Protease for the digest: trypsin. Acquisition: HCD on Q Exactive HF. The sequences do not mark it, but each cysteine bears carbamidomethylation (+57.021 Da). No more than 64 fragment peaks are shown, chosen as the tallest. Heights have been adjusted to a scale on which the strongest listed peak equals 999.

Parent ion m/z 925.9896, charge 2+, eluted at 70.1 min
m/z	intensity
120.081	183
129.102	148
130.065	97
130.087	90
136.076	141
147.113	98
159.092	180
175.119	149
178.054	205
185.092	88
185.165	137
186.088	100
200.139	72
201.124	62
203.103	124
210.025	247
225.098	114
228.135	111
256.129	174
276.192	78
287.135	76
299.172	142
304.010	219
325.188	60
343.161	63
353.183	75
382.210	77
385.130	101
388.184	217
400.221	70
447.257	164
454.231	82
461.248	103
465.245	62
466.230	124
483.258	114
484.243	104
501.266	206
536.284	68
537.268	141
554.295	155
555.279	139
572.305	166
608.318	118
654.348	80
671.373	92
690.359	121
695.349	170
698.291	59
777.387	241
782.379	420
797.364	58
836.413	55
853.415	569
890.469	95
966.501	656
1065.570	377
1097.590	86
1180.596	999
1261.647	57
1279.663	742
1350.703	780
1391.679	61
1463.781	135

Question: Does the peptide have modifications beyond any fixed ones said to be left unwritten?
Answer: None to report.

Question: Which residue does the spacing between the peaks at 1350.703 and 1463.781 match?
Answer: Taking the difference yields 113.078, in agreement with leucine or isoleucine (L/I), residue mass 113.084.

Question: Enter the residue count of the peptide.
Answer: It contains 18 residues.

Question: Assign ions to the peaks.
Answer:
y11 1180.596
y13 1350.703
y12 1279.663
y9 966.501
y8 853.415
y7 782.379
y10 1065.570
b4 388.184
b5 501.266
F immonium 120.081
b3-H2O 256.129
y6 695.349
b6 572.305
b6-H2O 554.295
y1 175.119
internal ANL 299.172
b6-NH3 555.279
y14 1463.781
b2 203.103
y5 608.318
b5-H2O 483.258
internal NL 228.135
b5-NH3 484.243
y4 461.248
internal AN 186.088
b7 671.373
b2-H2O 185.092
b7-NH3 654.348
internal TAN 287.135
internal NL-CO 200.139
internal TANL 400.221
y12-H2O 1261.647

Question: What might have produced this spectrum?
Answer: TTANLAVDVIASSFGQTR (0.99)

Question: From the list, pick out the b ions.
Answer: b2, b4, b5, b6 and b7.

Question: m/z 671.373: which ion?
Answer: The peak at m/z 671.373 is assigned to b7, which represents the first 7 residues (TTANLAV), charge 1+.

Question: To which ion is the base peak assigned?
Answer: Peak at m/z 1180.596, assigned y11: the last 11 residues (DVIASSFGQTR), charge 1+.

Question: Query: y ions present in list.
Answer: y1, y4, y5, y6, y7, y8, y9, y10, y11, y12, y13 and y14.